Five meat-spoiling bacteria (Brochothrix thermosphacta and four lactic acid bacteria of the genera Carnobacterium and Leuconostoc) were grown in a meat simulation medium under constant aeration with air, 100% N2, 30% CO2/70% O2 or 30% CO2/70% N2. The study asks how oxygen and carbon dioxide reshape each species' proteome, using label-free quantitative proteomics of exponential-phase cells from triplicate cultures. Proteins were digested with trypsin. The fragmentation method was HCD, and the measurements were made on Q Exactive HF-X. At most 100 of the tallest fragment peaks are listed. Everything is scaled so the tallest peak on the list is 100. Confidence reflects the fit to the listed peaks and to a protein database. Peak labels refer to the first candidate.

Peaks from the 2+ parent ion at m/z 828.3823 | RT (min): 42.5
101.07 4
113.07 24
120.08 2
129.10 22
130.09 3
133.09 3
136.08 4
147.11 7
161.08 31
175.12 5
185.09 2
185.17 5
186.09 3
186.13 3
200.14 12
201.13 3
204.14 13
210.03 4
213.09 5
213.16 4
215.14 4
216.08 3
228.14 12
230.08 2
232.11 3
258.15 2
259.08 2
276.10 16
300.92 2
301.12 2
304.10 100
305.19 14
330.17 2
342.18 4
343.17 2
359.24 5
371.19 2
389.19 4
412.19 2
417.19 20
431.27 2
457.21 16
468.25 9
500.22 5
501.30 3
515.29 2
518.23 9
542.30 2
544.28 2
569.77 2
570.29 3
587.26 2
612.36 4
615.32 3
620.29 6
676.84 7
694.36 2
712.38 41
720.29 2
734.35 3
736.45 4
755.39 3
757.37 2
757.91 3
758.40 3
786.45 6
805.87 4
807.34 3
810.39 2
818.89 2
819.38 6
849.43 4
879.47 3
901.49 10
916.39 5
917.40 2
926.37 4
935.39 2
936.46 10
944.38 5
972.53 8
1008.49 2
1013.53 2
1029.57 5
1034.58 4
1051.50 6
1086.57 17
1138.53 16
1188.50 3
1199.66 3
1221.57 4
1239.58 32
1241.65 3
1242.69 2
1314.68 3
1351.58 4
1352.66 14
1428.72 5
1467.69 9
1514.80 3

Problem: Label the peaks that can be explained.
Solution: 120.08 Imm-F | 129.10 y1-H2O | 130.09 y1-NH3 | 136.08 Imm-Y | 147.11 y1 | 161.08 a1 | 186.13 y2-H2O | 204.14 y2 | 215.14 internal-IT | 276.10 a2 | 304.10 b2 | 305.19 y3 | 330.17 internal-DIT | 389.19 a3 | 412.19 internal-FYT | 417.19 b3 | 468.25 y4 | 500.22 b4-H2O | 518.23 b4 | 569.77 y10²⁺ | 587.26 b5-H2O | 615.32 y5 | 620.29 y11²⁺ | 676.84 y12²⁺ | 694.36 y6-H2O | 712.38 y6 | 720.29 b6 | 734.35 y13²⁺ | 807.34 b7 | 819.38 parent-H2O²⁺ | 849.43 y7 | 916.39 a8 | 936.46 y8 | 944.38 b8 | 1051.50 y9 | 1138.53 y10 | 1221.57 y11-H2O | 1239.58 y11 | 1351.58 b11 | 1352.66 y12 | 1467.69 y13

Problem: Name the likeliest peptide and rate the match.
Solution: [Carbamidomethyl]-MDITSDSHPFYTGK (85%); else M[Carbamidomethyl]DITSDSHPFYTGK (5%)

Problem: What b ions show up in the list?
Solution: b2, b3, b4, b6, b7, b8 and b11.

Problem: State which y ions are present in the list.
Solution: y1, y2, y3, y4, y5, y6, y7, y8, y9, y10, y11, y12 and y13.

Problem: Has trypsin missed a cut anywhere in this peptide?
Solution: None present.